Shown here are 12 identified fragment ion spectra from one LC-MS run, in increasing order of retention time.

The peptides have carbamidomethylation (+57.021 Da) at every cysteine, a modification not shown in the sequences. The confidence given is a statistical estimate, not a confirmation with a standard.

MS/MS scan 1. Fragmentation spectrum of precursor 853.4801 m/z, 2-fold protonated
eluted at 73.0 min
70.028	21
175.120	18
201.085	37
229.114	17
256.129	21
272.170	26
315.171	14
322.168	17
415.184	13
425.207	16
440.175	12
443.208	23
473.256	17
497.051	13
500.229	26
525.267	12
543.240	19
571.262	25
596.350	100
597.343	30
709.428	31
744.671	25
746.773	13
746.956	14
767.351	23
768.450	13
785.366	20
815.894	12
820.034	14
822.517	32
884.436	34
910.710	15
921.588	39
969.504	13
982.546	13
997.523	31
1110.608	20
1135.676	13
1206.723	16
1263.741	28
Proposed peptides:
  EALEGADVVIIPAGVPR (confidence 99%)
Bond coverage: 10 of 16
Residues whose order the peaks leave open: E1-A2, L3-E4, D7-V8, P12-V15
Explained peaks: {"y1": 175.120, "b2": 201.085, "y2": 272.170, "b4-H2O": 425.207, "b4": 443.208, "b5": 500.229, "b6": 571.262, "y6": 596.350, "y7": 709.428, "b8-H2O": 767.351, "b8": 785.366, "y8": 822.517, "b9": 884.436, "y9": 921.588, "b10": 997.523, "b11": 1110.608, "y11": 1135.676, "y12": 1206.723, "y13": 1263.741}

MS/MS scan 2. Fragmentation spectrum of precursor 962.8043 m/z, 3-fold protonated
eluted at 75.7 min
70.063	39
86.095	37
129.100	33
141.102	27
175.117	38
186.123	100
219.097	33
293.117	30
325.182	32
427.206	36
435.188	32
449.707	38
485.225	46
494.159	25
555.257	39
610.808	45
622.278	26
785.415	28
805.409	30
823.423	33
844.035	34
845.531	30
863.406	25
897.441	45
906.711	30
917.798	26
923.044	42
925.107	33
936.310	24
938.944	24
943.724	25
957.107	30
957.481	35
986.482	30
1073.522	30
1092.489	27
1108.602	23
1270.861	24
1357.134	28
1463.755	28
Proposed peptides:
  (ac)-AGKGEGPAIGIDLGTTYSCVGVWQHDR (confidence 90%)
Bond coverage: 8 of 26
Residues whose order the peaks leave open: G2-E5, G6-I9, G10-Y17, S18-V22, H25-D26
Explained peaks: {"imm(P)": 70.063, "imm(L/I)": 86.095, "y1": 175.117, "y3": 427.206, "b5": 485.225, "y4": 555.257, "y10++": 622.278, "b9-H2O": 805.409, "b9": 823.423, "b10-NH3": 863.406, "y26+++": 925.107, "precursor-NH3+++": 957.107, "b20-H2O++": 986.482, "b22++": 1073.522}

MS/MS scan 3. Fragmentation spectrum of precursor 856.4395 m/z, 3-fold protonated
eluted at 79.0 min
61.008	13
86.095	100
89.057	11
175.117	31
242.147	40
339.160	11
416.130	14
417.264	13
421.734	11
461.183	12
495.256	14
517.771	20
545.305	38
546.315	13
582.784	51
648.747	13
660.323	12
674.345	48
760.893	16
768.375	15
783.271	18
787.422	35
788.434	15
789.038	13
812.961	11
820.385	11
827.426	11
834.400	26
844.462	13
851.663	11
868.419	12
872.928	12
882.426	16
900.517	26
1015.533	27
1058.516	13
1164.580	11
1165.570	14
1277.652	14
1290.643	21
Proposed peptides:
  IQVEHPVTEMISSTDLIEEQIR (confidence 90%)
Bond coverage: 9 of 21
Residues whose order the peaks leave open: I1-Q2, V3-M10, S12-T14, E19-I21
Explained peaks: {"imm(L/I)": 86.095, "y1": 175.117, "b2": 242.147, "y4": 545.305, "b10++": 582.784, "y5": 674.345, "b14-NH3++": 768.375, "y6": 787.422, "b15++": 834.400, "b16-NH3++": 882.426, "y7": 900.517, "y8": 1015.533, "b10": 1164.580, "b11": 1277.652, "y11": 1290.643}

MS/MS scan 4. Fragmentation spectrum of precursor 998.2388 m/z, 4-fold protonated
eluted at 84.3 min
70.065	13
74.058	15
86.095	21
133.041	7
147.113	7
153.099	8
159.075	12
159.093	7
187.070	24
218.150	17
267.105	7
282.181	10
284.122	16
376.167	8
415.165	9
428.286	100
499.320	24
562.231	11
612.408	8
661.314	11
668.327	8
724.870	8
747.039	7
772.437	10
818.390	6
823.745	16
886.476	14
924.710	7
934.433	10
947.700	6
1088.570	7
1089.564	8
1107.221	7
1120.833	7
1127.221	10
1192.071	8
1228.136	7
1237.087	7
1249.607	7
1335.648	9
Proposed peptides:
  DAPMFVVGVNEHEYKPELDIVSNASCTTNCLAPLAK (confidence 90%)
Bond coverage: 15 of 35
Residues whose order the peaks leave open: D1-A2, V7-V21, S22-A24, S25-C26, P33-L34
Explained peaks: {"imm(P)": 70.065, "imm(T)": 74.058, "imm(L/I)": 86.095, "imm(C(cam))": 133.041, "y1": 147.113, "a2": 159.075, "b2": 187.070, "y2": 218.150, "int LAP": 282.181, "b3": 284.122, "int PMF": 376.167, "b4": 415.165, "y4": 428.286, "y5": 499.320, "b5": 562.231, "y6": 612.408, "b6": 661.314, "y12++": 668.327, "y7": 772.437, "y8": 886.476, "y10": 1088.570, "y10 isotope": 1089.564, "b21++": 1192.071, "y12": 1335.648}

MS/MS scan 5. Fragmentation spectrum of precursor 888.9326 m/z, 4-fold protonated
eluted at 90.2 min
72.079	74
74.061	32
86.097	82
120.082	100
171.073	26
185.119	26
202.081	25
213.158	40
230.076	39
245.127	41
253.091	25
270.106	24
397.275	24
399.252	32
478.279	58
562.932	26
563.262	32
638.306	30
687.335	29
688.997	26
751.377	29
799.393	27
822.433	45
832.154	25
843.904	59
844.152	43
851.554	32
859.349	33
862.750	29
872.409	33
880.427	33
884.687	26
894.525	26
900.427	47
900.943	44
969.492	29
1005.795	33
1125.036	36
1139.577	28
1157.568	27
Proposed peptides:
  DHASVQINVGHLDENGIYTGQFSTFALCGFVR (confidence 90%)
Bond coverage: 10 of 31
Residues whose order the peaks leave open: D1-H2, A3-I7, N8-G16, Y18-Q21, S23-T24, A26-L27, G29-R32
Explained peaks: {"imm(V)": 72.079, "imm(T)": 74.061, "imm(L/I)": 86.097, "imm(F)": 120.082, "b2": 253.091, "y4": 478.279, "b16+++": 562.932, "b16+++ isotope": 563.262, "y5": 638.306, "b7": 751.377, "b22+++": 799.393, "y7": 822.433, "b16++": 843.904, "precursor-NH3++++": 884.687, "b17++": 900.427, "y8": 969.492, "b21++": 1125.036, "y10-H2O": 1139.577, "y10": 1157.568}

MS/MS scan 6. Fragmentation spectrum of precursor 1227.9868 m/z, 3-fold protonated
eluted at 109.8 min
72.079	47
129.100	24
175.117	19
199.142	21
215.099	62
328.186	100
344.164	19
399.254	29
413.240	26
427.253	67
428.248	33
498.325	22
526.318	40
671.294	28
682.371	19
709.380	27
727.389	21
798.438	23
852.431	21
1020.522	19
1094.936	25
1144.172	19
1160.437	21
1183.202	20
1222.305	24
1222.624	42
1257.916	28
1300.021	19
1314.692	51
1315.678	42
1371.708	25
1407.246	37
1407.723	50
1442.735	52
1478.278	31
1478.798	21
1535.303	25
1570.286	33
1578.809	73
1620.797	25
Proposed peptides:
  IDVVVSNAAANPSVDSILETQDSVLDKLWEINVK (confidence 90%)
Bond coverage: 9 of 33
Residues whose order the peaks leave open: I1-V3, P12-K34
Explained peaks: {"imm(V)": 72.079, "int VV": 199.142, "b3": 328.186, "int DVVV": 413.240, "b4": 427.253, "a5": 498.325, "b5": 526.318, "b7-H2O": 709.380, "b7": 727.389, "b8": 798.438, "b9-NH3": 852.431, "precursor-NH3+++": 1222.305, "y23++": 1314.692, "y24++": 1371.708, "y25++": 1407.246, "y26++": 1442.735, "y27++": 1478.278, "y28++": 1535.303, "y29-NH3++": 1570.286, "y29++": 1578.809}

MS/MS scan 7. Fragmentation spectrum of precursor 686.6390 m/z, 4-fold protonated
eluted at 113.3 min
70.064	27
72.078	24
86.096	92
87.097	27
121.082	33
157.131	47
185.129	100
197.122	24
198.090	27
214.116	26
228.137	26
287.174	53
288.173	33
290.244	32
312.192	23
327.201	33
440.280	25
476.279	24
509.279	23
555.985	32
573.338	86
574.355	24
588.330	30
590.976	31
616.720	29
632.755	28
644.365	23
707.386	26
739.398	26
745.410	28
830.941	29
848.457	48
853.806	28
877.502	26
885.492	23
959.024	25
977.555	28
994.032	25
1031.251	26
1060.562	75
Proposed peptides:
  LAVNLIPFPRLHFFMVGFAPLTSR (confidence 90%)
Bond coverage: 8 of 23
Residues whose order the peaks leave open: V3-I6, P7-F14, M15-V16, G17-F18, L21-R24
Explained peaks: {"imm(P)": 70.064, "imm(V)": 72.078, "imm(L/I)": 86.096, "a2": 157.131, "b2": 185.129, "y5++": 287.174, "int PLT": 312.192, "int VNL": 327.201, "y4": 476.279, "b14+++": 555.985, "y5": 573.338, "y6": 644.365, "y18+++": 707.386, "y8": 848.457, "y22+++": 853.806, "y23+++": 877.502, "y18++": 1060.562}

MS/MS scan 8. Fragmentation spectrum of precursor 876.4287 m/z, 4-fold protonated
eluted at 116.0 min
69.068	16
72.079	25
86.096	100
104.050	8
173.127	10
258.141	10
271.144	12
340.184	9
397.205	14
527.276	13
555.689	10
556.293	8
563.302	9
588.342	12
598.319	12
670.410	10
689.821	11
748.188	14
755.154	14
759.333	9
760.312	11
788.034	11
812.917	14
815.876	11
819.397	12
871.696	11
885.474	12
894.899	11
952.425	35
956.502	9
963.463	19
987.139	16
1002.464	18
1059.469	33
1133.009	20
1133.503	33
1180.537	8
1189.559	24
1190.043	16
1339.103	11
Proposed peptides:
  SSLSGLAPLEGILFDVDGTLCDSDPLHHYAFR (confidence 90%)
Bond coverage: 9 of 31
Residues whose order the peaks leave open: S1-L9, E10-I12, D15-V16, G18-T19, C21-H28, Y29-R32
Explained peaks: {"imm(V)": 72.079, "imm(L/I)": 86.096, "b6-H2O": 527.276, "y4": 556.293, "b7-H2O": 598.319, "y12++": 759.333, "y13++": 815.876, "y15++": 894.899, "y16++": 952.425, "y18++": 1059.469, "y19++": 1133.009, "y19++ isotope": 1133.503, "y20-H2O++": 1180.537, "y20++": 1189.559, "y23++": 1339.103}

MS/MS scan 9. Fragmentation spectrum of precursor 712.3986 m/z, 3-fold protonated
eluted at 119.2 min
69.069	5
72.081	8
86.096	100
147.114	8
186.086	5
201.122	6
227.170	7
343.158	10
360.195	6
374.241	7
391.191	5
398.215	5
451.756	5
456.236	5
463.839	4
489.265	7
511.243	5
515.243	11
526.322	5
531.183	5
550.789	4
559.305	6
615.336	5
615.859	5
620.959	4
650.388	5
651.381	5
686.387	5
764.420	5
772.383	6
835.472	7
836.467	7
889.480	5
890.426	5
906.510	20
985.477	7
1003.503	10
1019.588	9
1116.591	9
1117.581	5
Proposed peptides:
  VDQATLFDLILAANYLNIK (confidence 99%)
Bond coverage: 11 of 18
Residues whose order the peaks leave open: V1-Q3, A4-T5, L6-D8, Y15-L16, N17-I18
Explained peaks: {"imm(V)": 72.081, "imm(L/I)": 86.096, "y1": 147.114, "int AN": 186.086, "b3": 343.158, "y3": 374.241, "b5": 515.243, "y5": 650.388, "y6": 764.420, "y7": 835.472, "y8-NH3": 889.480, "b8": 890.426, "y8": 906.510, "b9": 1003.503, "y9": 1019.588, "b10": 1116.591}

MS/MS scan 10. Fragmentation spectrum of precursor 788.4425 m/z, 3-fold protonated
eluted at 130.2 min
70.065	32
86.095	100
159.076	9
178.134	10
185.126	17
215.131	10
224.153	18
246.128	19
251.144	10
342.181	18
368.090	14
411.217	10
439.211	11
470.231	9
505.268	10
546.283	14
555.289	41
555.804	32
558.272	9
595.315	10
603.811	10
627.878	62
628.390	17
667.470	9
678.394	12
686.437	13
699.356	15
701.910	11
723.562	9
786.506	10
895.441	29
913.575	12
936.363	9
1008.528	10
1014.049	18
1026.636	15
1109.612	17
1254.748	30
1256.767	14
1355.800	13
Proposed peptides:
  HIGMIAGGTGITPMLQVIEAILK (confidence 90%)
Bond coverage: 8 of 22
Residues whose order the peaks leave open: H1-M4, I5-G10, Q16-V17, I18-K23
Explained peaks: {"imm(P)": 70.065, "imm(L/I)": 86.095, "int GT": 159.076, "int IA": 185.126, "int PML": 342.181, "a4": 411.217, "b4": 439.211, "b12-H2O++": 546.283, "b12++": 555.289, "b13++": 603.811, "y11++": 627.878, "y12++": 678.394, "y6": 686.437, "b10": 895.441, "y8": 913.575, "b11": 1008.528, "y9": 1026.636, "y11": 1254.748, "y12": 1355.800}

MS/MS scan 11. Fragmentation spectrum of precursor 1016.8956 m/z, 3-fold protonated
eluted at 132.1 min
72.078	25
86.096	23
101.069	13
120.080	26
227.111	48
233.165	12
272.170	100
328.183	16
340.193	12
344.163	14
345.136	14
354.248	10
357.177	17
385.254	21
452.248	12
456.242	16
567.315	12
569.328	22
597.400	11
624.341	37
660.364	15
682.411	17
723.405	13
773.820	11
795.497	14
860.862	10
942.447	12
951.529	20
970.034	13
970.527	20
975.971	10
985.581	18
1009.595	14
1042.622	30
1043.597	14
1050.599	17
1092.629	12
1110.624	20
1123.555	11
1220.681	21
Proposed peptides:
  VQDLLLLDVTPLSQGLETAGGVMTVLIPR (confidence 90%)
Bond coverage: 11 of 28
Residues whose order the peaks leave open: V1-L4, D8-V9, P11-A19, G21-T24, V25-L26, P28-R29
Explained peaks: {"imm(V)": 72.078, "imm(L/I)": 86.096, "imm(Q)": 101.069, "y2": 272.170, "int LDV": 328.183, "int QDL": 357.177, "y3": 385.254, "b4": 456.242, "b5": 569.328, "y5": 597.400, "b6": 682.411, "b7": 795.497, "y19++": 970.034, "y9": 985.581, "b9": 1009.595, "y10": 1042.622, "b10-H2O": 1092.629, "b10": 1110.624}

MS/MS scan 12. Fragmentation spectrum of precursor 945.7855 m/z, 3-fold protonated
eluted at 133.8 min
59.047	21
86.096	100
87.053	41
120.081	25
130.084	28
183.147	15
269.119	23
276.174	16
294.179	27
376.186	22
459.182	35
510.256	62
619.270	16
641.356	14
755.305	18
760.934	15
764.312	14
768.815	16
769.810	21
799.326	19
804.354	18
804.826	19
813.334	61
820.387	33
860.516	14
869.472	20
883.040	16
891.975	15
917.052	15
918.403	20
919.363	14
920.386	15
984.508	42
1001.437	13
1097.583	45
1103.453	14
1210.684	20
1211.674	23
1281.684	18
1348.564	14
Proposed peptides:
  ATNGDTFLGGEDFDNALLDFLVSEFK (confidence 90%)
Bond coverage: 9 of 25
Residues whose order the peaks leave open: A1-D5, T6-L8, G9-N15, F20-V22, S23-E24, F25-K26
Explained peaks: {"imm(L/I)": 86.096, "imm(F)": 120.081, "y1-NH3": 130.084, "y2": 294.179, "int LDF": 376.186, "b5": 459.182, "y4": 510.256, "y11++": 641.356, "b8": 820.387, "y7": 869.472, "y8": 984.508, "y9": 1097.583, "y10": 1210.684, "y11": 1281.684}

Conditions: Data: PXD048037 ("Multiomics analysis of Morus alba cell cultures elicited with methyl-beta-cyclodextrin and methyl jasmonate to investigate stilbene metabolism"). Origin (species): Morus alba. Sample details: material: suspension culture cells; extract: total protein, phenol extraction, tryptic digest; time: 72 h. Protein cleavage by trypsin. Peptides were fragmented with CID and the spectra were recorded on 6550 iFunnel Q-TOF LC/MS.